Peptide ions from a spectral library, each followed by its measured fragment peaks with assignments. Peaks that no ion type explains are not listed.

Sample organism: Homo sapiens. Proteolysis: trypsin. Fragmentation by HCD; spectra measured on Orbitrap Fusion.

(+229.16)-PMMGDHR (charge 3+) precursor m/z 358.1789
156.59 8 y2²⁺
157.11 4 y1-H2O
158.09 12 y1-NH3
175.12 54 y1
214.10 3 y3²⁺
230.17 61 cleaved tag
242.62 4 y4²⁺
253.09 3 int. DH
294.17 8 y2-H2O
295.15 6 y2-NH3
310.11 4 int. GDH
312.18 100 y2
327.22 7 b1
427.20 3 y3
430.27 41 a2
458.26 62 b2
466.22 4 y4-H2O
467.20 4 y4-NH3
484.23 23 y4
615.26 10 y5
P(correct): 99%